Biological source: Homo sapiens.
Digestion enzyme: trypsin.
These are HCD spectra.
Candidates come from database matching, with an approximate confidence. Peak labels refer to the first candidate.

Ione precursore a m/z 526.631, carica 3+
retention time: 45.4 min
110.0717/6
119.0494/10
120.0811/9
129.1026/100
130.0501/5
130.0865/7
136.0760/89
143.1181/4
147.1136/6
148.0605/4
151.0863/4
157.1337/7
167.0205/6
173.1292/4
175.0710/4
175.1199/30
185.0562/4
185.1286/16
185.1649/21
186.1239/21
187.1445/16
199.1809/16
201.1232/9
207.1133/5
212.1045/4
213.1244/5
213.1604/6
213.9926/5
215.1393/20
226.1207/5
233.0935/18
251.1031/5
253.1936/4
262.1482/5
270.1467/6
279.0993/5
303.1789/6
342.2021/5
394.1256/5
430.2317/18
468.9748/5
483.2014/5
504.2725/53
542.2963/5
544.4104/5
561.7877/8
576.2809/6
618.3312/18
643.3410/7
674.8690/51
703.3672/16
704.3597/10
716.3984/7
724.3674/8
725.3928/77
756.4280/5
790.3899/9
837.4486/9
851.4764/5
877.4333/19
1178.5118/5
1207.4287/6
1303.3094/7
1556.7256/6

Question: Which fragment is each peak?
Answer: 175.1199 = y1 | 303.1789 = y2 | 504.2725 = y8^2 | 561.7877 = y9^2 | 618.3312 = y10^2 | 674.8690 = y11^2 | 725.3928 = y12^2 | 790.3899 = y6-17 | 877.4333 = y7-17 | 716.3984 = y12-18^2 | 213.1244 = b2-17 | 173.1292 = int IS-28 | 187.1445 = int TL-28 | 201.1232 = int IS | 215.1393 = int TL | 342.2021 = int LLD | 136.0760 = Imm-Y

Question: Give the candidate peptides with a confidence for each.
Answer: KTLLDISGYRQQR
Certainty: 99%

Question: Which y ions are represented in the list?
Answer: y1, y2, y8, y9, y10, y11 and y12.